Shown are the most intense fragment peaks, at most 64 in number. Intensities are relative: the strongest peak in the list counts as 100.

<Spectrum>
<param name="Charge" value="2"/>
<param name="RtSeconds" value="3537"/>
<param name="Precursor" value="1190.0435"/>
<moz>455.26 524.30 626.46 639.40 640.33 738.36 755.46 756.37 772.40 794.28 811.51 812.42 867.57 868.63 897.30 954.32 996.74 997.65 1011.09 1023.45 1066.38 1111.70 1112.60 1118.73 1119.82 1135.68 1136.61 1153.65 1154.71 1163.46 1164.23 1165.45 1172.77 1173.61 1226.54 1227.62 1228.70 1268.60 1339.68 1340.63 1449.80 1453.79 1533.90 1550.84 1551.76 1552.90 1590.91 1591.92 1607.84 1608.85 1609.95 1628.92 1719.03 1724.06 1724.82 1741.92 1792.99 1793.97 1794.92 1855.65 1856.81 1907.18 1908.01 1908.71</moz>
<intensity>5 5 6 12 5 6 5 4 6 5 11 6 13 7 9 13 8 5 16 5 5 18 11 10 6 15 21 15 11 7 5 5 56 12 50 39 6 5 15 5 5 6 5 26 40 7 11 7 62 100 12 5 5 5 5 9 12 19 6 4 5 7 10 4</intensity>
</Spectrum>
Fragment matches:
524.30,y4
639.40,y5 +D
867.57,y7 +DI
996.74,y8 +E
1111.70,y9 +D
1226.54,y10 +D
1339.68,y11 +I
1453.79,y12 +N
1550.84,y13 +P
1607.84,y14 +G
1792.99,y16 +GQ
897.30,y16++
954.32,y17++ +N
772.40,b7
1153.65,b11
1268.60,b12 +D
1533.90,y13-NH3
455.26,b4-H2O
626.46,b6-H2O
755.46,b7-NH3
811.51,b8-H2O
1023.45,b10-NH3
1135.68,b11-H2O
1136.61,b11-NH3
640.33,y5 M+1
997.65,y8 M+1
1112.60,y9 M+1
1154.71,b11 M+1
1227.62,y10 M+1
1340.63,y11 M+1
Proposed peptide: ETEINGQGPNIDDEDIDTLYK
Probability: 0.99
Modifications: none | Formula: C100H155N25O42 | Cleavages seen: 12 of 20 | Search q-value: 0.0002 | Taxon: Clostridioides difficile | Observed mass: 2378.072 Da

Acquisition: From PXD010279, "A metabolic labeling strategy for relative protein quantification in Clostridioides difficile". The sample derives from Clostridioides difficile 630. The study establishes 15N metabolic labeling for relative protein quantification in Clostridioides difficile 630Δerm. Cytosolic proteomes of cells grown in complex medium (BHI) and two minimal media (CDMM, CDCM), harvested in late exponential and early stationary phase in biological triplicates, were spiked with a 15N-labelled heavy standard and compared with label-free quantification (NSAF, LFQ). Digested with trypsin. MS instrument: LTQ Orbitrap Velos | fragmentation: CID. Fragment m/z values are accurate only to about 0.5.